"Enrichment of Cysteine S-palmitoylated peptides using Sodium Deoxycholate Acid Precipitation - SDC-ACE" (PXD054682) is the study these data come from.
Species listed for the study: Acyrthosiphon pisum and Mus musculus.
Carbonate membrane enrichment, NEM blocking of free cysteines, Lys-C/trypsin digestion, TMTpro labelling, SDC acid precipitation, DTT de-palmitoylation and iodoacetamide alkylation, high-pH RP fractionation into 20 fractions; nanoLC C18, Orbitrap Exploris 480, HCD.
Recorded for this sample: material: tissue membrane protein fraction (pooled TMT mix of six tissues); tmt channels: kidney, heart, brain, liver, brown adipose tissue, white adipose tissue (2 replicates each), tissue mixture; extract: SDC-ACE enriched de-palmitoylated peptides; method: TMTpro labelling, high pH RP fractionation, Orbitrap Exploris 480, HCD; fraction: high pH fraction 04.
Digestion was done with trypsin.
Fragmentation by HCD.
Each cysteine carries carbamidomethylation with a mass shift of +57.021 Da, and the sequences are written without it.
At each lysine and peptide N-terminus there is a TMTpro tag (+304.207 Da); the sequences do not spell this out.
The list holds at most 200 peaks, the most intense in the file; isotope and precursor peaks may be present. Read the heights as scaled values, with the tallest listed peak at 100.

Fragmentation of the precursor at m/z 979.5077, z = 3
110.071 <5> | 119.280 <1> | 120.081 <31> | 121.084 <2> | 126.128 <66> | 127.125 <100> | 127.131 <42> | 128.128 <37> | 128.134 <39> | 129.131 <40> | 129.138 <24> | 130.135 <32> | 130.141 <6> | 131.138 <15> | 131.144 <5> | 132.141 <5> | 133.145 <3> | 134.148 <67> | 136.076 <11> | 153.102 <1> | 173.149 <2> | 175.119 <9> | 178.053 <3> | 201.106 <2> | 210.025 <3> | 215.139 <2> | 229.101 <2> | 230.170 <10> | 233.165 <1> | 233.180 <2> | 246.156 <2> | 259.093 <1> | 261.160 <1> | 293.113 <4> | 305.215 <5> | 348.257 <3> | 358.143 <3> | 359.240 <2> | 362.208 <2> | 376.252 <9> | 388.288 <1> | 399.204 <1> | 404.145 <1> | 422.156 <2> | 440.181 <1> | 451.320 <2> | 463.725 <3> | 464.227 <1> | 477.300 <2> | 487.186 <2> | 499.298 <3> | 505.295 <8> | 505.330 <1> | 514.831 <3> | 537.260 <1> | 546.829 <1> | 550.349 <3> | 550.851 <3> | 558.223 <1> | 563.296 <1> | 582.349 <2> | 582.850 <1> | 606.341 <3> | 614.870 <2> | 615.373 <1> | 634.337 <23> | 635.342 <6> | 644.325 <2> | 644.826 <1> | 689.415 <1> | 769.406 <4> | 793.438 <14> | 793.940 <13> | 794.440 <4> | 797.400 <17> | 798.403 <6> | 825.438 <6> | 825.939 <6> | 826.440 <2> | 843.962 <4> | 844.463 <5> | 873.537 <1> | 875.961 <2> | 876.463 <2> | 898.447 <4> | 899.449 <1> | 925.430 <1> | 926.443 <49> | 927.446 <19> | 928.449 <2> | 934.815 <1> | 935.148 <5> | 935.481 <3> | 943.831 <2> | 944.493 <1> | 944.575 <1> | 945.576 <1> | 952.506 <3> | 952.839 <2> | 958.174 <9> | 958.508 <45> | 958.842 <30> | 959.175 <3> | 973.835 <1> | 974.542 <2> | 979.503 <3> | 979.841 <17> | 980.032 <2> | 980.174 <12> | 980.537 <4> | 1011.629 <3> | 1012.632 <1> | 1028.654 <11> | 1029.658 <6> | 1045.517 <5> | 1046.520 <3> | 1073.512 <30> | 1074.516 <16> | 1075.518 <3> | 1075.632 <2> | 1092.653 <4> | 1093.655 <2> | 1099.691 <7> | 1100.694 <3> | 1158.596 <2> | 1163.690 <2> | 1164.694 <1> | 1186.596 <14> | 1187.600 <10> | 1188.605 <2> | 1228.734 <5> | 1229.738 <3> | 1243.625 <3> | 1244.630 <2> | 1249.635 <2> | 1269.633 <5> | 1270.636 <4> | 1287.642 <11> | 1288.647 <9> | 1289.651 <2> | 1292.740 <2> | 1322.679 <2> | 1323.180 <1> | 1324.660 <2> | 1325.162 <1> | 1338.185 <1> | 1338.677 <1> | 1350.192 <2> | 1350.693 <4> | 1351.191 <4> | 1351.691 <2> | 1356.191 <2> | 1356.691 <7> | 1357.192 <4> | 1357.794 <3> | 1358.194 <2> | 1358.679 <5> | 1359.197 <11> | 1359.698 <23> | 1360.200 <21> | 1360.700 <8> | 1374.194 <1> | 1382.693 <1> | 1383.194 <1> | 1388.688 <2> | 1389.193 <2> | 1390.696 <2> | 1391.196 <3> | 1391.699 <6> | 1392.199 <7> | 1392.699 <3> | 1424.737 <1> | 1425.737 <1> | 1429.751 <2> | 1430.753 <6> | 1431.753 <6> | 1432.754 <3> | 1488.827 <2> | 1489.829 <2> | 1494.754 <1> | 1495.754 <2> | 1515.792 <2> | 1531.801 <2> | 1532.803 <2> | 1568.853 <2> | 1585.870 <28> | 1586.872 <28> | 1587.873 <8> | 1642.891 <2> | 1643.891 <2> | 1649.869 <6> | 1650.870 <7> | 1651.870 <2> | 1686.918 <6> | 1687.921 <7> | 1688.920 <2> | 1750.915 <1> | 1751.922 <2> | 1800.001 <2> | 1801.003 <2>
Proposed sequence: AEEYEFLTPMEEAPKGM(ox)LAR 99%
Modifications: oxidation on M17
Theoretical neutral mass: 2935.4957 Da
Mass error: +1.9 ppm
Explained intensity: 75%
Backbone bonds with an ion: 15 of 19
Protein: Rho GDP-dissociation inhibitor 1 (Arhgdia, Q99PT1)
Protein positions: 153-172
Species: Mus musculus
What each peak is: reporter ion = 127.13, reporter ion = 134.15, reporter ion = 126.13, b5 = 926.44, reporter ion = 127.13, reporter ion = 129.13, reporter ion = 128.13, reporter ion = 128.13, reporter ion = 130.14, Imm-F = 120.08, b6 = 1073.51, y12-CH4SO isotope = 1586.87, y12-CH4SO = 1585.87, reporter ion = 129.14, b3 = 634.34, b5 isotope = 927.45, b4 = 797.40, b6 isotope = 1074.52, reporter ion = 131.14, y12-CH4SO++ = 793.44, b7 = 1186.60, y12-CH4SO++ isotope = 793.94, y7-CH4SO = 1028.65, Imm-Y = 136.08, b8 = 1287.64, b7 isotope = 1187.60, b8 isotope = 1288.65, precursor-CH4SO+++ = 958.17, b1 = 376.25, y1 = 175.12, y12-CH4SO 2nd isotope = 1587.87, b2 = 505.30, y8-CH4SO = 1099.69, y12 isotope = 1650.87, y13-CH4SO isotope = 1687.92, y12++ isotope = 825.94, reporter ion = 130.14, y13-CH4SO = 1686.92, y12 = 1649.87, b4 isotope = 798.40, y12++ = 825.44, y7-CH4SO isotope = 1029.66, b3 isotope = 635.34, b8-H2O = 1269.63, reporter ion = 132.14, reporter ion = 131.14, a6 = 1045.52, cleaved tag = 305.22, y9-CH4SO = 1228.73, y13-CH4SO++ isotope = 844.46, y7 = 1092.65, a5 = 898.45, y12-CH4SO++ 2nd isotope = 794.44, int EY = 293.11, b8-H2O isotope = 1270.64, a4 = 769.41, y13-CH4SO++ = 843.96, y8-CH4SO isotope = 1100.69, y7-CH4SO++ = 514.83, y8-CH4SO++ = 550.35, precursor+++ = 979.50, a1 = 348.26, reporter ion = 133.15, int PME = 358.14, y5-CH4SO = 499.30, y9-CH4SO isotope = 1229.74, y8-CH4SO++ isotope = 550.85, b6 2nd isotope = 1075.52, a6 isotope = 1046.52, a3 = 606.34, y14-CH4SO isotope = 1801.00, b5 2nd isotope = 928.45, int PMEE = 487.19, y13++ isotope = 876.46, y8++ = 582.35, y14-CH4SO = 1800.00, y12 2nd isotope = 1651.87, y13-CH4SO 2nd isotope = 1688.92, y11-CH4SO = 1488.83, y12++ 2nd isotope = 826.44, y7 isotope = 1093.66, y11-CH4SO isotope = 1489.83, y8 = 1163.69, a7 = 1158.60, y3 = 359.24, int PM-CO = 201.11, b8 2nd isotope = 1289.65, y2 = 246.16, Imm-F isotope = 121.08, int PM = 229.10, y13++ = 875.96, int LT = 215.14, b7 2nd isotope = 1188.61, y7-NH3 = 1075.63, y9 = 1292.74, int FLT = 362.21, a2 = 477.30, y13 isotope = 1751.92, int EEY = 422.16, int FL-CO = 233.17, int EE = 259.09, int PMEEA = 558.22, y5 = 563.30, y7++ = 546.83, y13 = 1750.92, int EEY-H2O = 404.15, a5 isotope = 899.45, y8 isotope = 1164.69, precursor-NH3+++ = 973.84, int YEF = 440.18, y8++ isotope = 582.85, int FL = 261.16